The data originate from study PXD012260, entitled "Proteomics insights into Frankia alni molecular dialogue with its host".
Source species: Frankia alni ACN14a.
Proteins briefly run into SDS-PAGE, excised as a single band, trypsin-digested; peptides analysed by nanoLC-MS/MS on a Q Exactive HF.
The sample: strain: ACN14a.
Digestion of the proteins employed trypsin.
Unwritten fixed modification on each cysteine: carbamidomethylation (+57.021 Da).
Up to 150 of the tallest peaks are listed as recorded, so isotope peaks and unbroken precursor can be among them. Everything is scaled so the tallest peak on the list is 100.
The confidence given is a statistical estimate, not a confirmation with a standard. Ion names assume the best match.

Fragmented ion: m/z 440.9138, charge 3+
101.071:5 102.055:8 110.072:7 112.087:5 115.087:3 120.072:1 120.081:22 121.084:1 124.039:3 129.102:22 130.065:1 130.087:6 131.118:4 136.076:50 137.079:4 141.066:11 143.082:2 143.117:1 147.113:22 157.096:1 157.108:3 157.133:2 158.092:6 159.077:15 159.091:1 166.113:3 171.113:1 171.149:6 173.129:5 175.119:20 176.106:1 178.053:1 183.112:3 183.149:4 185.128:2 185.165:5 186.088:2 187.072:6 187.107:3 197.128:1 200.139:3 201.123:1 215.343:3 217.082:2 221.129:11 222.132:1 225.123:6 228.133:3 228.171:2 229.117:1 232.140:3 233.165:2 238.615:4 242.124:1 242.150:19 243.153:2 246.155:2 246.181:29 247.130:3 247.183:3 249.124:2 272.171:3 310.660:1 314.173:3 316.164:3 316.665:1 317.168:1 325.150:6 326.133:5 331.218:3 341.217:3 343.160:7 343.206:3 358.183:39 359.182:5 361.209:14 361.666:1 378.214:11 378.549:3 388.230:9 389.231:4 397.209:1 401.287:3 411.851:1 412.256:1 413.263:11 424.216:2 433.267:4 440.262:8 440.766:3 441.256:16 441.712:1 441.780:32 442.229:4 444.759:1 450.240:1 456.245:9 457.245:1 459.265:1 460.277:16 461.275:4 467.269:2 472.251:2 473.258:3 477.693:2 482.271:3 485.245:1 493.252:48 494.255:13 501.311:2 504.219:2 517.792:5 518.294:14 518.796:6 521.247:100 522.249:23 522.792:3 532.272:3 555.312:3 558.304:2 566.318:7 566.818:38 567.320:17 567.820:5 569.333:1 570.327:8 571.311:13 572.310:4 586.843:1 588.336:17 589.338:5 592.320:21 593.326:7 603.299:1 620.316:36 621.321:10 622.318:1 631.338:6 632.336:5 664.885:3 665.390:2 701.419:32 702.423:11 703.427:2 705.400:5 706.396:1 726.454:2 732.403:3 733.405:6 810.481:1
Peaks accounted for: 101.07 imm(Q), 112.09 imm(R-NH3), 129.10 y1-H2O, 130.09 y1-NH3, 136.08 imm(Y), 137.08 imm(Y) isotope, 147.11 y1, 200.14 int. QV-CO, 228.13 int. QV, 228.17 y2-H2O, 242.15 int. IQ, 243.15 int. IQ isotope, 246.18 y2, 247.18 y2 isotope, 310.66 b5++, 314.17 int. VDV, 341.22 int. VIQ, 343.16 int. QVD, 358.18 b3, 361.21 y3, 442.23 int. QVDV, 456.25 int. IQVD, 457.25 int. IQVD isotope, 460.28 y4, 472.25 b8-NH3++, 493.25 a4, 494.26 a4 isotope, 504.22 b4-NH3, 521.25 b4, 522.25 b4 isotope, 570.33 y5-H2O, 571.31 y5-NH3, 572.31 y5-NH3 isotope, 588.34 y5, 589.34 y5 isotope, 592.32 a5, 593.33 a5 isotope, 620.32 b5, 621.32 b5 isotope, 622.32 b5 2nd isotope, 701.42 y6, 702.42 y6 isotope, 703.43 y6 2nd isotope, 705.40 a6, 733.41 b6
Matches:
- RSNYVIQVDVK, 0.99
Chemical formula: C58H97N17O18
Error: -0.1 ppm
Share of listed intensity explained: 57%
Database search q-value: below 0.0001
Protein: Uncharacterized protein (FRAAL1649, Q0RQ72)
Protein's organism: Frankia alni